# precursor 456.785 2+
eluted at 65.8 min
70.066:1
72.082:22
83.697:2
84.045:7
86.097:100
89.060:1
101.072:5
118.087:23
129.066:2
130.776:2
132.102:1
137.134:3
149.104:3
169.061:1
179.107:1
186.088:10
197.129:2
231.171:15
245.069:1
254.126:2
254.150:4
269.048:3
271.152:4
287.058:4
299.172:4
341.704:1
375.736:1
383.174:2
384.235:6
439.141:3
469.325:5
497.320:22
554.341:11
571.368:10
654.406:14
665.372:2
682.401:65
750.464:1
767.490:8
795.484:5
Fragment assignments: y1 118.087, y2 231.171, b2 271.152, b3 384.235, b4 497.320, b5 554.341, b6 682.401, b6^2+ 341.704, b7 795.484, b2-NH3 254.126, b6-NH3 665.372, a4 469.325, a6 654.406, a7 767.490, internal GQ 186.088, internal IGQ 299.172, imm. V 72.082, imm. Q-NH3 84.045, imm. L/I 86.097, imm. Q 101.072
Peptide call: NRLIGQIV
Reliability: 98%
Matched intensity: 88%
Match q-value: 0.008
Precursor neutral mass: 911.555 Da

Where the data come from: Source species: Homo sapiens. Sample conditions: material: leukemic blasts; clinical group: acute myeloid leukemia; extract: MHC class I peptides. The samples were not digested with a protease. Data were collected on Q Exactive HF.